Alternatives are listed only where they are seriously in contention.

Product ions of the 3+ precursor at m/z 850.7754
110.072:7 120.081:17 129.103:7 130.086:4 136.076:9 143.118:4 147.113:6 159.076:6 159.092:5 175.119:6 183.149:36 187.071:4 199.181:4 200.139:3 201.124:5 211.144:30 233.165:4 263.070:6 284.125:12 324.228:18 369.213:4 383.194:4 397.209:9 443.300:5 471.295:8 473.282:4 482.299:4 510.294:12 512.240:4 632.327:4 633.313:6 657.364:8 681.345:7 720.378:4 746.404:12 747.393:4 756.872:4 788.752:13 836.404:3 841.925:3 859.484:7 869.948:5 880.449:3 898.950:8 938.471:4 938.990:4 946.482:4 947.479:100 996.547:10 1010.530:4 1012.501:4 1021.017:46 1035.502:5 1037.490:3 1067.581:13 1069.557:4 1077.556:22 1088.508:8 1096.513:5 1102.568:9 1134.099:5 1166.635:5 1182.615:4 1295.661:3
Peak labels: 110.072 immonium H, 120.081 immonium F, 159.076 a2, 175.119 y1, 183.149 int(PI-CO), 187.071 b2, 211.144 int(PI), 284.125 b3, 324.228 int(PII), 369.213 a4, 383.194 int(PGLD), 397.209 b4, 471.295 int(PIIF), 473.282 y4, 482.299 a5, 510.294 b5, 512.240 int(PGLDE), 633.313 y5, 657.364 b6, 746.404 y6, 788.752 y21^3+, 859.484 y7, 898.950 y16^2+, 938.471 y17-H2O^2+, 947.479 y17^2+, 996.547 y8, 1012.501 y18-NH3^2+, 1021.017 y18^2+, 1067.581 y9, 1077.556 y19^2+, 1134.099 y20^2+, 1166.635 y10, 1182.615 y21^2+
ID: GEPIIFPGLDESEVAHLLC[Carbamidomethyl]GLQR (prob. 0.99)
PTMs: carbamidomethylation on C19 | Formula: C113H180N30O35S | Theoretical neutral mass: 2549.2948 Da | Mass error: +3.7 ppm | Backbone bonds with an ion: 14 of 22 | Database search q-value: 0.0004 | Cleavage: one end was not made by the enzyme

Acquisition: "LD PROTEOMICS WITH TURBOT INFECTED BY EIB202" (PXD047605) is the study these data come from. Sample source (organism): Scophthalmus maximus. Sample conditions: material: liver lipid droplets; time: 48 hours post-injection; treatment: PBS injection (control). Proteolysis: trypsin. Fragmentation by HCD; spectra measured on Q Exactive HF.